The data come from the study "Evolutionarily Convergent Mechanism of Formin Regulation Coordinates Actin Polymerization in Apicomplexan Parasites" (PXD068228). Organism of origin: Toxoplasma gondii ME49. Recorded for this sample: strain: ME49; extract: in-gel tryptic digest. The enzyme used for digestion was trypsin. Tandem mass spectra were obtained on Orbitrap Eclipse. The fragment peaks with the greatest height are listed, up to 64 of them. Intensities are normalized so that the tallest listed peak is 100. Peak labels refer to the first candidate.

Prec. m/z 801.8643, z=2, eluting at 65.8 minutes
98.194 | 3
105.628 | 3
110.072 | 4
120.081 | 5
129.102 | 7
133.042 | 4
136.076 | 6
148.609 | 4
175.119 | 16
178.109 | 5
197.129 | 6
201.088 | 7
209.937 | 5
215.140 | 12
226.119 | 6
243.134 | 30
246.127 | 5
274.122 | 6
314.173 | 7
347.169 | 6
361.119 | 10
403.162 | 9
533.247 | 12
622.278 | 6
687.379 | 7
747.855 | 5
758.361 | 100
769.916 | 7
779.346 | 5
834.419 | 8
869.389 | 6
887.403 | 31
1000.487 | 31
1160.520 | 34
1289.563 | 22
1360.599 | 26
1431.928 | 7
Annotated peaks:
175.119,y1
347.169,y3
533.247,y4
758.361,y6
887.403,y7
1000.487,y8
1160.520,y9
1289.563,y10
1360.599,y11
243.134,b2
314.173,b3
869.389,y7-18
215.140,a2
201.088,int EA
226.119,int PQ
246.127,int C[Carbamidomethyl]L-28
274.122,int C[Carbamidomethyl]L
361.119,int AEC[Carbamidomethyl]
133.042,Imm-C(cam)
Candidates: {"LEAEC[Carbamidomethyl]LEPQWGDR": "high"}
Molecular formula: C68H103N19O24S
Cleavages seen: 9 of 12
Protein match: Preprotein translocase subunit Sec66 (TGME49_224960, S8F0K5)
Position in protein: 163-175
Organism: Toxoplasma gondii
Neutral mass: 1601.714 Da